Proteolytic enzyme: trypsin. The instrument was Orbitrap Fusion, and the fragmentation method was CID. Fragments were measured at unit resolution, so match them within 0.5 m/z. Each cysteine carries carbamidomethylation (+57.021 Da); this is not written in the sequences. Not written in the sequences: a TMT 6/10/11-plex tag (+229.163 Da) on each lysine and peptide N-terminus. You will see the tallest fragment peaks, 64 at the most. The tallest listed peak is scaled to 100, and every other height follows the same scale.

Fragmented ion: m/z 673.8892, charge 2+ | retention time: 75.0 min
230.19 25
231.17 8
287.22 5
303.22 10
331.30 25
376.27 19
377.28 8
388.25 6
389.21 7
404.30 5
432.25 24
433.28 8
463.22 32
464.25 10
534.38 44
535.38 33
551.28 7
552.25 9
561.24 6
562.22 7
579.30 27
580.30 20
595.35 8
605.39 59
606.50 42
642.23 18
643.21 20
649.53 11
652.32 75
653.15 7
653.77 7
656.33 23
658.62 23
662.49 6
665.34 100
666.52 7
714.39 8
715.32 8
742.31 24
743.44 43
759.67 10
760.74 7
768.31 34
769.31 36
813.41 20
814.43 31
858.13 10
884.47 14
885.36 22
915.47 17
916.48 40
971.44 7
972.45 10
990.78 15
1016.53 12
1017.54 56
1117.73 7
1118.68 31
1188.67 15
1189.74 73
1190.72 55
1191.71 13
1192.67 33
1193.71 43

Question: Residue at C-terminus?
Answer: The residue is lysine (K).

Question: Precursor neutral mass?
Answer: Taking the proton mass 1.00728 off the m/z and then multiplying by 2 gives 1345.764 Da.

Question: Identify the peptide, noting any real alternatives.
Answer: TTFYAASK, secure, 99%

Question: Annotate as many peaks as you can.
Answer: 303.22 a1; 331.30 b1; 376.27 y1; 404.30 a2; 432.25 b2; 433.28 b2 isotope; 463.22 y2; 464.25 y2 isotope; 534.38 y3; 551.28 a3; 561.24 b3-H2O; 562.22 b3-NH3; 579.30 b3; 605.39 y4; 714.39 a4; 742.31 b4; 768.31 y5; 813.41 b5; 884.47 b6; 915.47 y6; 971.44 b7; 1016.53 y7

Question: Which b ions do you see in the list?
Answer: b1, b2, b3, b4, b5, b6 and b7.

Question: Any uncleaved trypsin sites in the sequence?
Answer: None were missed.